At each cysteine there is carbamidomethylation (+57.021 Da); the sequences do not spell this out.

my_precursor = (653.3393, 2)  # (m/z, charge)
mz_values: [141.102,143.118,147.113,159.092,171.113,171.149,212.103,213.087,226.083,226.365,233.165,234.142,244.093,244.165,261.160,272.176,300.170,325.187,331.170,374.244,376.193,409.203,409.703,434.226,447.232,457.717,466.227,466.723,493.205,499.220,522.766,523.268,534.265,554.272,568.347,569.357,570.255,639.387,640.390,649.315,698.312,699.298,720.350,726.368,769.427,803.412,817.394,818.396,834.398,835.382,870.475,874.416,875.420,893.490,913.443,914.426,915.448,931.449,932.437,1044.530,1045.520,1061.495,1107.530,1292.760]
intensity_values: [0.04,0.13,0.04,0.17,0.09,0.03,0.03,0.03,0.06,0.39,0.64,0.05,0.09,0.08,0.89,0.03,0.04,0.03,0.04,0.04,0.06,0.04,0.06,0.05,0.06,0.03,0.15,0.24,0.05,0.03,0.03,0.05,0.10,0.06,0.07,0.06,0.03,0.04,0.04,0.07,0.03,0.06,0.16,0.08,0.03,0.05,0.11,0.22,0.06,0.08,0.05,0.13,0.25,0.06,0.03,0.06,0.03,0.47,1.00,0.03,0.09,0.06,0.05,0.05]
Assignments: 147.113 (y1); 213.087 (int(PN(+0.98))); 233.165 (a2); 234.142 (y2); 261.160 (b2); 374.244 (b3); 434.226 (y4); 457.717 (y9-H2O++); 466.723 (y9++); 499.220 (int(PN(+0.98)ASQ)); 523.268 (y10++); 570.255 (int(PN(+0.98)ASQA)); 649.315 (y6); 720.350 (y7); 835.382 (y8); 914.426 (y9-H2O); 932.437 (y9); 1045.520 (y10)
What it could be:
- FLIPN(+0.98)ASQAESK, probability 0.95
Formula: C58H92N14O20 | Theoretical neutral mass: 1304.6612 Da | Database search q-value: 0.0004 | Protein's organism: Homo sapiens

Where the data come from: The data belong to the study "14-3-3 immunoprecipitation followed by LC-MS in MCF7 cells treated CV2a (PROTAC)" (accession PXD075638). The biological source of the sample is Homo sapiens. Sample details: strain: MCF7; material: cells; extract: pan-14-3-3 immunoprecipitation. Proteolysis was carried out with trypsin. Data were collected with HCD fragmentation on Orbitrap Exploris 480.